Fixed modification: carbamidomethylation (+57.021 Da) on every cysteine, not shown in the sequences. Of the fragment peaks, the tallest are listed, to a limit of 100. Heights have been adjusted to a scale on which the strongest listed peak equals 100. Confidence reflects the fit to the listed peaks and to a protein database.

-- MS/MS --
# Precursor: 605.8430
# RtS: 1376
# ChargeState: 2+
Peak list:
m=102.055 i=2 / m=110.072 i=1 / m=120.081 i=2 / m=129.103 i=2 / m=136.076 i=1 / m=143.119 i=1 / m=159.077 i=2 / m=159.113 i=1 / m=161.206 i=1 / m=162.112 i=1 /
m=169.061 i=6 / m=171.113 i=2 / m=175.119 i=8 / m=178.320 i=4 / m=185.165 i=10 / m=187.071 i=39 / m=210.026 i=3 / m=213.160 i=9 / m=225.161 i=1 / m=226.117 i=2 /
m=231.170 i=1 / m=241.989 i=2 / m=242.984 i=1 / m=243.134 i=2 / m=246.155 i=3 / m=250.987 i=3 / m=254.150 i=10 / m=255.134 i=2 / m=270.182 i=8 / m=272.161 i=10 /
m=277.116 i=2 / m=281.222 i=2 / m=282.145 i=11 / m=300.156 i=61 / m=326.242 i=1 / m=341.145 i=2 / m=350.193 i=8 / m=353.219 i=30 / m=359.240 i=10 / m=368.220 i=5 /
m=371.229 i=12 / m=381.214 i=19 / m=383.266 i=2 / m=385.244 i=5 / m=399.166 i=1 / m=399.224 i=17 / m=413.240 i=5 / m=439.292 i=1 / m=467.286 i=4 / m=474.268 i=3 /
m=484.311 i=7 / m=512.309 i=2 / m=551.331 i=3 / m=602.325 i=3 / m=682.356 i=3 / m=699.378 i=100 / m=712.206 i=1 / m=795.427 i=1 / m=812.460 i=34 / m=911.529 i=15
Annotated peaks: 175.119 is y1 +R | 246.155 is y2 +A | 359.240 is y3 +L | 474.268 is y4 +D | 602.325 is y5 +Q | 699.378 is y6 +P | 350.193 is y6^2 | 812.460 is y7 +L | 911.529 is y8 +V | 187.071 is b2 +EG | 300.156 is b3 +L | 399.224 is b4 +V | 512.309 is b5 +L | 682.356 is y6-NH3 | 169.061 is b2-H2O | 282.145 is b3-H2O | 381.214 is b4-H2O | 102.055 is a1 | 159.077 is a2 | 272.161 is a3 | 371.229 is a4 | 484.311 is a5 | 143.119 is internal-GL-CO | 171.113 is internal-GL | 185.165 is internal-LV-CO | 213.160 is internal-LV | 226.117 is internal-PQ | 270.182 is internal-GLV | 326.242 is internal-LVL | 341.145 is internal-PQD | 383.266 is internal-GLVL
Hits:
1. EGLVLPQDLAR - 99%
Modified residues: none; Molecular formula: C53H91N15O17; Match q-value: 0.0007; Measured neutral mass: 1209.671 Da

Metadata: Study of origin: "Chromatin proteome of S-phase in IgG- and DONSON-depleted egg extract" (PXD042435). The material is from Xenopus laevis. Conditions of this sample: material: egg extract replicating chromatin; fraction: band 09. Digestion protease: trypsin. MS/MS acquired on Orbitrap Fusion Lumos.